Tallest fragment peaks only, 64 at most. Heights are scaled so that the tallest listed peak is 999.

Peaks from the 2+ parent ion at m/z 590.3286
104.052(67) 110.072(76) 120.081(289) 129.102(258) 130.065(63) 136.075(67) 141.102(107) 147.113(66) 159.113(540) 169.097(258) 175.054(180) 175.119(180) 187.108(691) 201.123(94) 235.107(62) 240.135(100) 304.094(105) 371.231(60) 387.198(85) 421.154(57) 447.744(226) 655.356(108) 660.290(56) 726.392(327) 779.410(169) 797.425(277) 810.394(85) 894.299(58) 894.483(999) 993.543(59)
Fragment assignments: y1 +R at 175.119; y5 at 655.356; y6 +A at 726.392; y7 +A at 797.425; y8 +P at 894.483; y8 2+ at 447.744; y9 +V at 993.543; b2 +SV at 187.108; b2-H2O at 169.097; a2 at 159.113; int(SF) at 235.107; int(PAA) at 240.135; imm(F) at 120.081
Best candidate: SVVPAAFVSFR
Reliability: 99%
Modified residues: none
Elemental formula: C56H86N14O14
Monoisotopic mass: 1178.6448 Da
Bond coverage: 6 of 10
Measured neutral mass: 1178.643 Da

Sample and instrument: The sample was digested using trypsin. The spectra were recorded on Q Exactive.